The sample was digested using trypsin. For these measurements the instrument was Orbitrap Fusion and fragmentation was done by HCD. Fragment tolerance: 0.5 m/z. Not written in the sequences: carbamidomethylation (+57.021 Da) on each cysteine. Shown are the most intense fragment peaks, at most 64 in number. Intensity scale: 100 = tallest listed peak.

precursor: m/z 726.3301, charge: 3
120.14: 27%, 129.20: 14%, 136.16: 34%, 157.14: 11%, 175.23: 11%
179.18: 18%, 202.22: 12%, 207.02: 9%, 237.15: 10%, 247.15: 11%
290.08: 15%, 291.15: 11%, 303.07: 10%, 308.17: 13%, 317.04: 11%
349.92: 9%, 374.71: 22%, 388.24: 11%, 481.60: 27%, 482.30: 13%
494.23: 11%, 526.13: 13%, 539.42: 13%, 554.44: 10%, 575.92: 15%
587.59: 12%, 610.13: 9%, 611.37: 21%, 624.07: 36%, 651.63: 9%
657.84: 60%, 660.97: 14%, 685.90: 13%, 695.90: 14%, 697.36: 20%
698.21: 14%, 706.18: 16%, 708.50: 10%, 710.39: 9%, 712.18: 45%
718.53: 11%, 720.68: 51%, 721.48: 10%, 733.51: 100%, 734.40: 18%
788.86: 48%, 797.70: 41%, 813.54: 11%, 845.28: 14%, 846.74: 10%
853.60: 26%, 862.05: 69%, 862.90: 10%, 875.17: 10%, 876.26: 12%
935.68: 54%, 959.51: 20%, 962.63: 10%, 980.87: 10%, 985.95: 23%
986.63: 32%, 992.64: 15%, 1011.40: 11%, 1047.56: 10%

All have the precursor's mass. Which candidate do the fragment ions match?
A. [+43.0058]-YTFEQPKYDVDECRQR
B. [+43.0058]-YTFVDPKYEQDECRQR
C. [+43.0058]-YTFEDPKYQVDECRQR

A, which is [+43.0058]-YTFEQPKYDVDECRQR.

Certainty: very likely
Annotated peaks: imm(F) (120.14); imm(Y) (136.16); y_1-H2O (157.14); y_1 (175.23); a_1 (179.18); b_1 (207.02); b_2-H2O (290.08); y_2 (303.07); b_2 (308.17); y_5^2 (374.71); y_8^2 (539.42); y_14^3 (624.07); b_10^2 or y_15^3 (657.84); b_5 (712.18); precursor-H2O^3 (720.68); y_11^2 (733.51); y_12^2 (797.70); y_6-H2O (845.28); y_13^2 (862.05); y_14^2 (935.68); y_7 (962.63); y_15^2 (985.95)